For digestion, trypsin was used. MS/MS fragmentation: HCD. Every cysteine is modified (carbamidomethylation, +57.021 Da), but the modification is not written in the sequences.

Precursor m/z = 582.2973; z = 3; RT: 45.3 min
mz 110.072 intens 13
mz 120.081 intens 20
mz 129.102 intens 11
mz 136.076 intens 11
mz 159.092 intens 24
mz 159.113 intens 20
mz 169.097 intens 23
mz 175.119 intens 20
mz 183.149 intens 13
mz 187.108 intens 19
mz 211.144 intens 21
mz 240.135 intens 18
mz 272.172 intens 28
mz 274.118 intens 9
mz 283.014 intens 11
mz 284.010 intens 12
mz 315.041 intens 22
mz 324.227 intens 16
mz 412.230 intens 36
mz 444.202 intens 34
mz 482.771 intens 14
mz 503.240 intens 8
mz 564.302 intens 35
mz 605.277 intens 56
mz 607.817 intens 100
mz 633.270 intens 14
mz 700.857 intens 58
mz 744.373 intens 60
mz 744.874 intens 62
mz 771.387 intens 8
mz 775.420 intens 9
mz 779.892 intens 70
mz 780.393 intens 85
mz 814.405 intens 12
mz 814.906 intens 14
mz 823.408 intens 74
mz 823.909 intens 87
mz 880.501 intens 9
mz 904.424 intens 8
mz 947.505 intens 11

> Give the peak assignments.
175.119 is y1 +R; 482.771 is y9^2; 564.302 is y10^2 +Y; 607.817 is y11^2 +S; 700.857 is y12^2 +W; 744.373 is y13^2 +S; 779.892 is y14^2 +A; 823.408 is y15^2 +S; 187.108 is b2 +VS; 775.420 is y7-NH3; 947.505 is y9-NH3; 814.405 is y15-H2O^2; 169.097 is b2-H2O; 240.135 is b3-H2O; 159.113 is a2; 274.118 is internal-SW; 120.081 is immonium F; 136.076 is immonium Y; 159.092 is immonium W; 744.874 is y13^2 M+1; 780.393 is y14^2 M+1; 814.906 is y15-H2O^2 M+1; 823.909 is y15^2 M+1

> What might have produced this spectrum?
VSASWSYTAFVTRGGR (99%)

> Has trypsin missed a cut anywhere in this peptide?
1 skipped, after R13.